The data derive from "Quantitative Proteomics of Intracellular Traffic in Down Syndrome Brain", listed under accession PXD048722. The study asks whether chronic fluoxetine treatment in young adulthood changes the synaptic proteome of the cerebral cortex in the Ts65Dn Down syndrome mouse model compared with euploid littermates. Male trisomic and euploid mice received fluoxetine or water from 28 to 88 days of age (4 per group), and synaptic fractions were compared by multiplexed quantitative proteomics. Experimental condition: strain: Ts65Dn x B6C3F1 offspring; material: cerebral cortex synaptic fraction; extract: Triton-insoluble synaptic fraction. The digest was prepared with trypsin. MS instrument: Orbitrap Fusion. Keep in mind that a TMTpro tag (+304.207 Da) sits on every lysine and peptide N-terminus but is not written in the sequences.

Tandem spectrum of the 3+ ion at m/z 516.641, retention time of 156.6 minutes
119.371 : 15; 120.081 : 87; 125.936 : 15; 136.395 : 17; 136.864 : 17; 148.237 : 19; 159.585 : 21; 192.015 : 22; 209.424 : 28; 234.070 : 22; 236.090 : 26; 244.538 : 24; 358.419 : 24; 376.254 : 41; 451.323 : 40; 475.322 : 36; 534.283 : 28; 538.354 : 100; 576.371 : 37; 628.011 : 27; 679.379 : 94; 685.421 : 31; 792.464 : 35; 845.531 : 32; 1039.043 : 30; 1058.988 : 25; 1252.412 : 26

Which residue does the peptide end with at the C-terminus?
Lysine, K.

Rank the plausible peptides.
AVTCIAFSK (99%)

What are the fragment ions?
* 120.081 = immonium F
* 376.254 = b1
* 451.323 = y1
* 475.322 = b2
* 538.354 = y2
* 576.371 = b3
* 679.379 = b4
* 685.421 = y3
* 792.464 = b5

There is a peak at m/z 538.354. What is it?
m/z 538.354 is assigned as y2, that is, the last 2 residues (SK), charge 1+.

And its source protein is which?
Echinoderm microtubule-associated protein-like 1 (Eml1, Q05BC3), residues 326 to 334.